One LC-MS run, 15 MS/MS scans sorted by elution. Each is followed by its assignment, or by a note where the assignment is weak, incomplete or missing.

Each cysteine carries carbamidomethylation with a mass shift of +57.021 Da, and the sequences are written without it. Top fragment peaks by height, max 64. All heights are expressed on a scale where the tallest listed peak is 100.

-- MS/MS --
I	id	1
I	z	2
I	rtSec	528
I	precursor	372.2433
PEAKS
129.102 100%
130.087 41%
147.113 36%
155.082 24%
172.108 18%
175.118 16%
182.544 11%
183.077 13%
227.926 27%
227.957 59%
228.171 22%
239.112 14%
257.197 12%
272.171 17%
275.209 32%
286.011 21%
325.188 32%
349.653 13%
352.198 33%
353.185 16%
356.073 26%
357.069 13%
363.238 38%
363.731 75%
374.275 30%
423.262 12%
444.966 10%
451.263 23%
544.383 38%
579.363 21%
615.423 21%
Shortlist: no reliable match

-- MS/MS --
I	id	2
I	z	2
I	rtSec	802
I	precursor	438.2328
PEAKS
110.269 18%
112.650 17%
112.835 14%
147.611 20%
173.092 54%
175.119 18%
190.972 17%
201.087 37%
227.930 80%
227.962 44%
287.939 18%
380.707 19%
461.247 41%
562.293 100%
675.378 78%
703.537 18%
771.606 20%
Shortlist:
- AELTATNR (confidence 0.99)
Identified fragments: a2 = 173.092, y1 = 175.119, b2 = 201.087, y4 = 461.247, y5 = 562.293, y6 = 675.378

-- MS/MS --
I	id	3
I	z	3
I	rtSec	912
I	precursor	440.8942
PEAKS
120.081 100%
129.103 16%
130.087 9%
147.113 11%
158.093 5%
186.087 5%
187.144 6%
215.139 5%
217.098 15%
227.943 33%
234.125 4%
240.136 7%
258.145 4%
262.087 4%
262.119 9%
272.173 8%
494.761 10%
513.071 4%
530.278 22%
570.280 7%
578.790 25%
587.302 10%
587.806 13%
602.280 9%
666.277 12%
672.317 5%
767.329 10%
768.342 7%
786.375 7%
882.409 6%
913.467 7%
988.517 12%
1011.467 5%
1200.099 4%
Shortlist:
- FNASNNRELQK (confidence 0.85)
Identified fragments: imm. F = 120.081, y1-H2O = 129.103, y1-NH3 = 130.087, y1 = 147.113, int. NA-CO = 158.093, int. NA = 186.087, a2 = 234.125, y2-NH3 = 258.145, b2 = 262.119, y8²⁺ = 494.761, y9²⁺ = 530.278, y10-NH3²⁺ = 578.790, y10²⁺ = 587.302, y10²⁺ isotope = 587.806, b7-H2O = 786.375, y8 = 988.517

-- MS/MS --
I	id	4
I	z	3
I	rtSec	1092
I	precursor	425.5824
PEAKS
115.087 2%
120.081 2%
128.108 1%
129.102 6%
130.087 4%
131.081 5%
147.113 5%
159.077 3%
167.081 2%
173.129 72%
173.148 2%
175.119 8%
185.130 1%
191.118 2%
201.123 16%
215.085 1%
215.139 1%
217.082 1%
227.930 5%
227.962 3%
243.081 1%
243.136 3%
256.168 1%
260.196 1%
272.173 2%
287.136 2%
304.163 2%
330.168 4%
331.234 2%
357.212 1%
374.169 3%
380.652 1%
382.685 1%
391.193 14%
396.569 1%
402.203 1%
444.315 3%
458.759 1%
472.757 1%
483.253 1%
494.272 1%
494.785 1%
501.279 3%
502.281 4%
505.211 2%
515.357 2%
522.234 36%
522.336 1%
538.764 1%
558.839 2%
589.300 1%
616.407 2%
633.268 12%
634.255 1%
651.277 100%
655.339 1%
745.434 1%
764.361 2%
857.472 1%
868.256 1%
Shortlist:
- SAKDKETALAIK (confidence 0.90)
Identified fragments: y1-H2O = 129.102, y1-NH3 = 130.087, a2 = 131.081, y1 = 147.113, b2 = 159.077, y2 = 260.196, b6²⁺ = 330.168, y3 = 331.234, y11³⁺ = 396.569, b4 = 402.203, y4 = 444.315, b9²⁺ = 472.757, y9²⁺ = 494.785, y5 = 515.357, y10²⁺ = 558.839, y6 = 616.407, y7 = 745.434
Probable co-eluting peptide: SLEMSER, charge 2, m/z 426.20; its peaks: y1 = 175.119, b2 = 201.123, y2 = 304.163, y3 = 391.193, y4 = 522.234, y5 = 651.277, y6 = 764.361

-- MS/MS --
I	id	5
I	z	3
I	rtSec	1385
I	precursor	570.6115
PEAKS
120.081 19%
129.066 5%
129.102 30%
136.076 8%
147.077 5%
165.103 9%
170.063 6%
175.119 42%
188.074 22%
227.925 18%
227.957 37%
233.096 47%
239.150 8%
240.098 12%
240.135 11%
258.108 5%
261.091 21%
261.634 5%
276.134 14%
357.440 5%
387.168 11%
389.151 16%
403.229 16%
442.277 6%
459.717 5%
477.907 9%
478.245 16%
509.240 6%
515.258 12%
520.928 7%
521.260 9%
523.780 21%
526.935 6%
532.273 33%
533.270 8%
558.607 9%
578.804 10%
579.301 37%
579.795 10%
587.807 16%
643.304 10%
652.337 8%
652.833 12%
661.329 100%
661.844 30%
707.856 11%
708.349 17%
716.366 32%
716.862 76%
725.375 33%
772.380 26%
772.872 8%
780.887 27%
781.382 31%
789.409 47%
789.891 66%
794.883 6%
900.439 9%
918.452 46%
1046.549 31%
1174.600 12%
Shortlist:
- MEQFQKEKEELDR (confidence 0.99)
Identified fragments: imm. F = 120.081, y1 = 175.119, a2 = 233.096, int. EQ-H2O = 240.098, int. EQ = 258.108, b2 = 261.091, int. QF = 276.134, b3 = 389.151, y3 = 403.229, y8-NH3²⁺ = 515.258, y8²⁺ = 523.780, y12³⁺ = 526.935, y4 = 532.273, int. FQKE = 533.270, y9-H2O²⁺ = 578.804, y9-NH3²⁺ = 579.301, y9²⁺ = 587.807, y5-H2O = 643.304, y10-H2O²⁺ = 652.337, y10-NH3²⁺ = 652.833, y11-H2O²⁺ = 716.366, y11-NH3²⁺ = 716.862, y11²⁺ = 725.375, y6-NH3 = 772.380, y12-H2O²⁺ = 780.887, y12-NH3²⁺ = 781.382, y6 = 789.409, y12²⁺ = 789.891, y7-H2O = 900.439, y7 = 918.452, y8 = 1046.549, y9 = 1174.600

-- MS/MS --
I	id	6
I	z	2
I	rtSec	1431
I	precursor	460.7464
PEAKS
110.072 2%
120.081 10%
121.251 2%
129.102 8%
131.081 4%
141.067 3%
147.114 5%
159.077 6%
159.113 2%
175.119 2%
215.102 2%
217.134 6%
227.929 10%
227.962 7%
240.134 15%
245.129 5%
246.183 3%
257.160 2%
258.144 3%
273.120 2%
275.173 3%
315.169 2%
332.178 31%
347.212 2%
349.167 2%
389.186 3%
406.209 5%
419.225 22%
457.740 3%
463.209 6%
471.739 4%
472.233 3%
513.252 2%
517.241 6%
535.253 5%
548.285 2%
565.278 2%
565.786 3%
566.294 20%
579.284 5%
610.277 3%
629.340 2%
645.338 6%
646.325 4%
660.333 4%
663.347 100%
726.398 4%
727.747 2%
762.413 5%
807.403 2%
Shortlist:
- ASVPFSGQK (confidence 0.99)
Identified fragments: imm. F = 120.081, y1-H2O = 129.102, a2 = 131.081, b2-H2O = 141.067, y1 = 147.114, b2 = 159.077, int. PF-CO = 217.134, b3-H2O = 240.134, int. PF = 245.129, y2-H2O = 257.160, b3 = 258.144, int. SGQ = 273.120, y2 = 275.173, y3-NH3 = 315.169, y6²⁺ = 332.178, int. PFSG = 389.186, y4 = 419.225, int. PFSGQ = 517.241, y5-H2O = 548.285, y5 = 566.294, y6-H2O = 645.338, b7 = 646.325, y6 = 663.347, y7 = 762.413

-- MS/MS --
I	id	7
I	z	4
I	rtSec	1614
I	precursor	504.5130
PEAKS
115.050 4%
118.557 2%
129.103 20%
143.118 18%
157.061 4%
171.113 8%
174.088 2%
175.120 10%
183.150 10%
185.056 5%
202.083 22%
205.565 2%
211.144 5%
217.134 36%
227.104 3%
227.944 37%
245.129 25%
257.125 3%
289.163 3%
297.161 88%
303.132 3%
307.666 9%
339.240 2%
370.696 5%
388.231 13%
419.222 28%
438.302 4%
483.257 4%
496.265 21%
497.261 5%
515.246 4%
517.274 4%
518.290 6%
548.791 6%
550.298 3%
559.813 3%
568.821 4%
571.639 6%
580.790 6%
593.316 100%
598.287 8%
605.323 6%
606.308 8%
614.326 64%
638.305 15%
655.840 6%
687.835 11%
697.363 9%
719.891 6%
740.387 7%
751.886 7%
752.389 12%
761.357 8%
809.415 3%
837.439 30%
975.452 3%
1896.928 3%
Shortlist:
- SNTPIKVDGKDVM[Oxidation]PEVNR (confidence 0.99)
Identified fragments: a2 = 174.088, y1 = 175.120, b2-NH3 = 185.056, b2 = 202.083, y2 = 289.163, b3 = 303.132, y5²⁺ = 307.666, int. PIK = 339.240, y3 = 388.231, b8-H2O²⁺ = 419.222, y4 = 517.274, y10-CH4SO²⁺ = 548.791, y15³⁺ = 571.639, y10²⁺ = 580.790, y16³⁺ = 605.323, y11-CH4SO²⁺ = 606.308, y5 = 614.326, y11²⁺ = 638.305, y12-CH4SO²⁺ = 655.840, y12²⁺ = 687.835, y6-CH4SO = 697.363, y13-CH4SO²⁺ = 719.891, y13²⁺ = 751.886, y13²⁺ isotope = 752.389, y6 = 761.357, b8-H2O = 837.439, y8 = 975.452

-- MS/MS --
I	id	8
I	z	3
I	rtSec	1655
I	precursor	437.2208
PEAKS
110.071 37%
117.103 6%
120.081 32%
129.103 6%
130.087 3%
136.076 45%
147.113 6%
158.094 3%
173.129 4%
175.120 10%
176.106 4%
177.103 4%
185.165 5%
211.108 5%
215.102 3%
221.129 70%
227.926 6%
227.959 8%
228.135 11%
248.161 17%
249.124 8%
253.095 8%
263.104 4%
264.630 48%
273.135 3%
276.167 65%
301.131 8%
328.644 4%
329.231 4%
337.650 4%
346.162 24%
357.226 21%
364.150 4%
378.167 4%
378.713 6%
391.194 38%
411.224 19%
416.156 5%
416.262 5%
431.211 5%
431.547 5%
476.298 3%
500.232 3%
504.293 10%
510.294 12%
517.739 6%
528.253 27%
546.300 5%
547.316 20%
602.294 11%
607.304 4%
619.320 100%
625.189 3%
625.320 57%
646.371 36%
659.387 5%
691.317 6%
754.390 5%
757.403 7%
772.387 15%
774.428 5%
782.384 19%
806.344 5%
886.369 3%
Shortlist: no reliable match

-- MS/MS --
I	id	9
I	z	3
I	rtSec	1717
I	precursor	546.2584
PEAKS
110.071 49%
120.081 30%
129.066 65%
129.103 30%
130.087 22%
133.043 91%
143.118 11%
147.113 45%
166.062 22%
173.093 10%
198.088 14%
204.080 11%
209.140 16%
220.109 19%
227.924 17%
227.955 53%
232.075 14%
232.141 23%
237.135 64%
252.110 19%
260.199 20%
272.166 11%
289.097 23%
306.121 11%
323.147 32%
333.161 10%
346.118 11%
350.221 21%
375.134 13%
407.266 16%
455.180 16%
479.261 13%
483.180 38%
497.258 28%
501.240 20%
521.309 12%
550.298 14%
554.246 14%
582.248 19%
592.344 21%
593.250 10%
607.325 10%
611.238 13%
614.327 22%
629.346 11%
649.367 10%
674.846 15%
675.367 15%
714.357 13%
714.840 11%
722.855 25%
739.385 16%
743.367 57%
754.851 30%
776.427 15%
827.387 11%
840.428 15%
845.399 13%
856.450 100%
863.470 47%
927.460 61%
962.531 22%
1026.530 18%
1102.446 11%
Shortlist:
- GACANHVSTM[Oxidation]ANFLK (confidence 0.99)
Identified fragments: imm. H = 110.071, imm. F = 120.081, b2 = 129.066, y1-H2O = 129.103, y1-NH3 = 130.087, imm. C(cam) = 133.043, y1 = 147.113, y2 = 260.199, b3 = 289.097, b6²⁺ = 306.121, int. ANH = 323.147, int. CAN = 346.118, y3 = 407.266, int. CANH = 483.180, y4 = 521.309, y5 = 592.344, b6 = 611.238, y12²⁺ = 674.846, y13-CH4SO²⁺ = 722.855, y6 = 739.385, y13²⁺ = 754.851, y7-CH4SO = 776.427, y7 = 840.428, y8 = 927.460, y9-CH4SO = 962.531, y9 = 1026.530
Probable co-eluting peptide: VHIEIGPDGR, charge 2, m/z 546.79; its peaks: y2 = 232.141, b2 = 237.135, b3 = 350.221, b4 = 479.261, y5 = 501.240, y6 = 614.327, b6 = 649.367, y7 = 743.367, y8 = 856.450

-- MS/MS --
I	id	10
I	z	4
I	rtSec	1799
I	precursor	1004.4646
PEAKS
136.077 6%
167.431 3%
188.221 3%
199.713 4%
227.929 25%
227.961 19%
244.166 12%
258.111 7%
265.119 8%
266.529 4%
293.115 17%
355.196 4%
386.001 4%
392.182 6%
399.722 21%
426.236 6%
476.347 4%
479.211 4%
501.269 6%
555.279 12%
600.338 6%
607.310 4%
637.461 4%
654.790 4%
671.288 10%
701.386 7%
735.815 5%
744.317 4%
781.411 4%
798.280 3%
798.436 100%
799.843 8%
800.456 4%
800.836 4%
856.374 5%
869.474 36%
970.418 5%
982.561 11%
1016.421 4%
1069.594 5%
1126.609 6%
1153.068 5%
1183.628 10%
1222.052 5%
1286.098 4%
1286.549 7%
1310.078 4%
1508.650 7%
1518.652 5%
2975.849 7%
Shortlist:
- YEVSKSEM[Oxidation]ENQEQIEESKEQESSSGGSLAPTVQEPK (confidence 0.99)
Identified fragments: imm. Y = 136.077, y2 = 244.166, int. QE = 258.111, a2 = 265.119, b2 = 293.115, y3-H2O = 355.196, b3 = 392.182, y7²⁺ = 399.722, y8-H2O²⁺ = 426.236, b4 = 479.211, y4 = 501.269, int. PTVQE = 555.279, y5 = 600.338, b5 = 607.310, b11²⁺ = 671.288, y6 = 701.386, b12²⁺ = 735.815, y7-NH3 = 781.411, y7 = 798.436, b13²⁺ = 799.843, b14²⁺ = 856.374, y8 = 869.474, b8 = 970.418, y9 = 982.561, y10 = 1069.594, y11 = 1126.609, y12 = 1183.628, b27-NH3²⁺ = 1508.650

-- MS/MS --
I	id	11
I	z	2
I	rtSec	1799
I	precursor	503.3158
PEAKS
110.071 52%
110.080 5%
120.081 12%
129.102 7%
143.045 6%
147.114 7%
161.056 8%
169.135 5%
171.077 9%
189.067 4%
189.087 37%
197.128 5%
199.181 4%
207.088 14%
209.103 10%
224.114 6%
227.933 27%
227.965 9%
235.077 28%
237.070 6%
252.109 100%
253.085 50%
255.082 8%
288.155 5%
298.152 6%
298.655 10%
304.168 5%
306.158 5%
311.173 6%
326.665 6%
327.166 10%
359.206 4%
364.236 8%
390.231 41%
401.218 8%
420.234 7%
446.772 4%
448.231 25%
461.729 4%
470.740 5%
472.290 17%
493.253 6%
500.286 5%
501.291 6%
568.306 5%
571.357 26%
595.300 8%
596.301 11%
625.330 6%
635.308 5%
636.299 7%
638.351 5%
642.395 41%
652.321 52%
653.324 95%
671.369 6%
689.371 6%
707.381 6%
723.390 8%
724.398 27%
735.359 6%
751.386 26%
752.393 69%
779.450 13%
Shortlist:
- LLHAVLSPR (confidence 0.99)
Identified fragments: imm. H = 110.071, a2 = 199.181, y3 = 359.206, b3 = 364.236, y7²⁺ = 390.231, y8²⁺ = 446.772, y4 = 472.290, y5 = 571.357, y6 = 642.395, y7 = 779.450
Probable co-eluting peptide: HNPVFGVM[Oxidation]S, charge 2, m/z 502.24; its peaks: b2 = 252.109, y2 = 253.085, b4 = 448.231, b5 = 595.300, b6 = 652.321, b7 = 751.386

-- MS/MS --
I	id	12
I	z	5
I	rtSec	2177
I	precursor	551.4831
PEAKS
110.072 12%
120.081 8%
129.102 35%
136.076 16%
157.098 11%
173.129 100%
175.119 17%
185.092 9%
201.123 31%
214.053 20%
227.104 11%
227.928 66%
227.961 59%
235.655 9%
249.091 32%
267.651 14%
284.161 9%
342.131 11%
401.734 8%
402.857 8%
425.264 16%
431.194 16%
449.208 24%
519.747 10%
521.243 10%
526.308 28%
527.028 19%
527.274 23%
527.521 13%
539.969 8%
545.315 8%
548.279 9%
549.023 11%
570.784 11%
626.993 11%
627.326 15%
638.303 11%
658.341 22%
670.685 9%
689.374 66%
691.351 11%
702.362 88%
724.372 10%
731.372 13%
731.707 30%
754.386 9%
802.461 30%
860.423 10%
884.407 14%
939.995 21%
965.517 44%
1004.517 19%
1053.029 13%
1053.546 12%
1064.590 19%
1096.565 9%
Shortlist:
- TVTM[Oxidation]ISPEDEQKGEKVYLYTHLR (confidence 0.99)
Identified fragments: imm. H = 110.072, imm. Y = 136.076, int. SP-CO = 157.098, a2 = 173.129, y1 = 175.119, int. SP = 185.092, b2 = 201.123, int. PE = 227.104, int. TM[Oxidation] = 249.091, b3-H2O = 284.161, int. PED = 342.131, y6²⁺ = 401.734, y3 = 425.264, b4-H2O = 431.194, b4 = 449.208, y4 = 526.308, y15³⁺ = 626.993, y15³⁺ isotope = 627.326, y5 = 689.374, y17³⁺ = 702.362, y18³⁺ = 731.372, y18³⁺ isotope = 731.707, y6 = 802.461, b22³⁺ = 860.423, y15²⁺ = 939.995, y7 = 965.517, y16²⁺ = 1004.517, y17²⁺ = 1053.029, y8 = 1064.590, y18²⁺ = 1096.565

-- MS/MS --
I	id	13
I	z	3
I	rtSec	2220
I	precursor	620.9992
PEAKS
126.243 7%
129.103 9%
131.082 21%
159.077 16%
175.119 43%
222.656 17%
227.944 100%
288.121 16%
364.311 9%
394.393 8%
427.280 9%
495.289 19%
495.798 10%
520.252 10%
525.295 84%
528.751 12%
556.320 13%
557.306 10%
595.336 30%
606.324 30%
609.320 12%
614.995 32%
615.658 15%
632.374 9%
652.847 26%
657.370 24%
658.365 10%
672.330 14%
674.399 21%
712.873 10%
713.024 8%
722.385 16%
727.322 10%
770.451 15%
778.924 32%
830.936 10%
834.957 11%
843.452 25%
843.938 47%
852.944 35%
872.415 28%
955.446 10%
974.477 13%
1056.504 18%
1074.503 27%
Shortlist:
- SAEIRDAETTLTELRR (confidence 0.99)
Identified fragments: a2 = 131.082, b2 = 159.077, y1 = 175.119, y3²⁺ = 222.656, b3 = 288.121, y3-NH3 = 427.280, y8²⁺ = 495.289, y13³⁺ = 525.295, b10-H2O²⁺ = 528.751, y4-NH3 = 556.320, b5 = 557.306, y10²⁺ = 595.336, precursor-H2O³⁺ = 614.995, y11²⁺ = 652.847, y5-NH3 = 657.370, b6 = 672.330, y5 = 674.399, y12-NH3²⁺ = 722.385, y6-NH3 = 770.451, y13-NH3²⁺ = 778.924, y14-NH3²⁺ = 843.452, b15²⁺ = 843.938, b8 = 872.415, b9-H2O = 955.446, b10-H2O = 1056.504, b10 = 1074.503

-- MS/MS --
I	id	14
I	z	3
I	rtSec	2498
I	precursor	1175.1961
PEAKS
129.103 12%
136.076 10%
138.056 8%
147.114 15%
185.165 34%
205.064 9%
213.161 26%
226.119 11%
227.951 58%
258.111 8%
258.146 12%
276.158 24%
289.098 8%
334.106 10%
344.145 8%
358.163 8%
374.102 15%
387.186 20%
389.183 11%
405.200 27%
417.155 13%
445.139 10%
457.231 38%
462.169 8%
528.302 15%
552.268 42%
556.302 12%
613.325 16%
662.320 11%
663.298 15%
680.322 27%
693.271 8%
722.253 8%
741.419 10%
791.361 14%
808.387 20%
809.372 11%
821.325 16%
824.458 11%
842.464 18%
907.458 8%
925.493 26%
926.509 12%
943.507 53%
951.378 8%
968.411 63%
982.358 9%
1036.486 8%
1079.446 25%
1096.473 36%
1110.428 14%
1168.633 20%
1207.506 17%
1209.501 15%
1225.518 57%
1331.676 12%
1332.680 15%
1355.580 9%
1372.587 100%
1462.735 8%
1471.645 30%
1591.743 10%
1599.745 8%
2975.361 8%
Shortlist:
- VLEDVGKTTPQYMEGM[Oxidation]EQVFEQCQQFEEK (confidence 0.90)
- VLEDVGKTTPQYM[Oxidation]EGMEQVFEQCQQFEEK (confidence 0.10)
Identified fragments under the best match: y1-H2O = 129.103, imm. Y = 136.076, y1 = 147.114, a2 = 185.165, int. GM[Oxidation] = 205.064, b2 = 213.161, int. PQ = 226.119, int. EQ = 258.111, y2-H2O = 258.146, y2 = 276.158, int. QC = 289.098, int. EGM[Oxidation] = 334.106, int. EDV = 344.145, int. LED = 358.163, y3-H2O = 387.186, int. PQY = 389.183, y3 = 405.200, int. QCQ = 417.155, b4 = 457.231, int. GM[Oxidation]EQ = 462.169, a5 = 528.302, y4 = 552.268, b5 = 556.302, b6 = 613.325, y5-H2O = 662.320, y5-NH3 = 663.298, y5 = 680.322, b7 = 741.419, y6-NH3 = 791.361, y6 = 808.387, b8-H2O = 824.458, b8 = 842.464, b9-H2O = 925.493, b9 = 943.507, y7-NH3 = 951.378, y7 = 968.411, y8-NH3 = 1079.446, y8 = 1096.473, b11 = 1168.633, y9-H2O = 1207.506, y9 = 1225.518, b12 = 1331.676, b12 isotope = 1332.680, y10-NH3 = 1355.580, y10 = 1372.587, b13 = 1462.735, y11 = 1471.645, b14 = 1591.743

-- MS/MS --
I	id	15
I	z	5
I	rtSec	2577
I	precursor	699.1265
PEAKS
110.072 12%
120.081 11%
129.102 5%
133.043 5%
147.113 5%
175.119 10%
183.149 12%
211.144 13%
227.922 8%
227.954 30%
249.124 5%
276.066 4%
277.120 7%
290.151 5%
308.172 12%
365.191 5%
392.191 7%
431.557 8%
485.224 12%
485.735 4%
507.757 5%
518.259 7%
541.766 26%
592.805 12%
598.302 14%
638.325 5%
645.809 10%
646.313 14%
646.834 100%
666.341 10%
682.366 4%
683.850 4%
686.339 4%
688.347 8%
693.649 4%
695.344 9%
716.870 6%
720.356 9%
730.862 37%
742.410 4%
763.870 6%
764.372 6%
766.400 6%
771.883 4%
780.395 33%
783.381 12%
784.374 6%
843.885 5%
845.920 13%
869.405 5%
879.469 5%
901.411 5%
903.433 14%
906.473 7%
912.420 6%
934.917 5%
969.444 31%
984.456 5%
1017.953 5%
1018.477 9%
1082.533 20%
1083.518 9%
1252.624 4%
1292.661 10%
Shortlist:
- AVHGKDGKDYIFEVMDCSM[Oxidation]PLIGEHQVEDR (confidence 0.99)
Identified fragments: imm. H = 110.072, imm. F = 120.081, imm. C(cam) = 133.043, y1 = 175.119, int. PL-CO = 183.149, int. PL = 211.144, int. FE-CO = 249.124, int. DC = 276.066, int. FE = 277.120, y2 = 290.151, b3 = 308.172, b4 = 365.191, y6²⁺ = 392.191, y11³⁺ = 431.557, y8²⁺ = 485.224, y4 = 518.259, y9²⁺ = 541.766, b11²⁺ = 592.805, y10²⁺ = 598.302, y11-NH3²⁺ = 638.325, y5 = 646.313, y11²⁺ = 646.834, b12²⁺ = 666.341, y12²⁺ = 720.356, b13²⁺ = 730.862, y13²⁺ = 763.870, y13²⁺ isotope = 764.372, b14-NH3²⁺ = 771.883, b14²⁺ = 780.395, y6 = 783.381, y14²⁺ = 843.885, b15²⁺ = 845.920, y15²⁺ = 901.411, b16²⁺ = 903.433, y7 = 912.420, y8 = 969.444, b18-H2O²⁺ = 1017.953, y9 = 1082.533, y11 = 1292.661

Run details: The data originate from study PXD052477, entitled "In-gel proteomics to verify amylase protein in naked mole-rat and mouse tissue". Species listed for the study: Mus musculus and Heterocephalus glaber. Experimental condition: extract: in-gel tryptic digest. The digest was prepared with trypsin. Mass spectrometer: Orbitrap Exploris 480. Fragmentation method: HCD.